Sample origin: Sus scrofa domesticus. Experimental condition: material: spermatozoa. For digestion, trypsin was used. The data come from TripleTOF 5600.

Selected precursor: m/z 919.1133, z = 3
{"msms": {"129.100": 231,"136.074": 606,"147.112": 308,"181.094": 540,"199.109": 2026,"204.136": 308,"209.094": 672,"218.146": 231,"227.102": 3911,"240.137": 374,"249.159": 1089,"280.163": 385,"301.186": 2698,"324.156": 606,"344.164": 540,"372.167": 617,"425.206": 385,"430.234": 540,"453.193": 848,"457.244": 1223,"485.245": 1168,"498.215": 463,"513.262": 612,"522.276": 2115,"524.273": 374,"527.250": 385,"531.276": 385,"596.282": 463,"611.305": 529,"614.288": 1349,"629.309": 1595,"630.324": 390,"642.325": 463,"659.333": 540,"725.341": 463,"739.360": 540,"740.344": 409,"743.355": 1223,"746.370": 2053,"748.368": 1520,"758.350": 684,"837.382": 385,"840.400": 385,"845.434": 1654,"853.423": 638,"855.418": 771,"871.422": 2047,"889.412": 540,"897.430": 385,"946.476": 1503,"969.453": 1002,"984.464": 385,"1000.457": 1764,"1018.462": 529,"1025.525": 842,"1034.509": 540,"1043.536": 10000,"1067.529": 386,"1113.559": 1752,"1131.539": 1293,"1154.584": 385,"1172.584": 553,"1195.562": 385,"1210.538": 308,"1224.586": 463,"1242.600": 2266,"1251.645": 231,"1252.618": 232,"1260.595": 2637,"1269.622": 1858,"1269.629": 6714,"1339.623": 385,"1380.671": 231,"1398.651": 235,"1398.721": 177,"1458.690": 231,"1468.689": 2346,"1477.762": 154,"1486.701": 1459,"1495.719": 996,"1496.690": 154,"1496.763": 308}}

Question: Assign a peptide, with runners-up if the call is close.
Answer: EPYIEKEELEPEPEPTVSQTEPGK (0.99)

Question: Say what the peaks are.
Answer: y10 at 1043.536 | y12 at 1269.629 | b2 at 227.102 | y3 at 301.186 | b10 at 1260.595 | b12-H2O at 1468.689 | b10-H2O at 1242.600 | y10++ at 522.276 | y7 at 746.370 | b7-H2O at 871.422 | a2 at 199.109 | b8-H2O at 1000.457 | b9-H2O at 1113.559 | y8 at 845.434 | y14++ at 748.368 | y9 at 946.476 | b12 at 1486.701 | b5-H2O at 614.288 | b9 at 1131.539 | b6-NH3 at 743.355 | b4-H2O at 485.245 | y14 at 1495.719 | internal EPEP at 453.193 | y10-H2O at 1025.525 | b2-H2O at 209.094 | y5-H2O at 513.262 | imm(Y) at 136.074 | internal PEP at 324.156 | y11 at 1172.584 | y4 at 430.234 | y6 at 659.333 | y14-H2O++ at 739.360 | internal PEPTVS at 611.305 | b8 at 1018.462 | y5 at 531.276 | y11-H2O at 1154.584 | b11-H2O at 1339.623 | internal PEPTV at 524.273 | y1 at 147.112 | y2 at 204.136 | y13 at 1398.651 | y12-NH3 at 1252.618 | y12-H2O at 1251.645 | y13-H2O at 1380.671 | a12 at 1458.690

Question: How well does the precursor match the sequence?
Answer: m/z calculated: 919.1114. Resulting error: +2.1 ppm.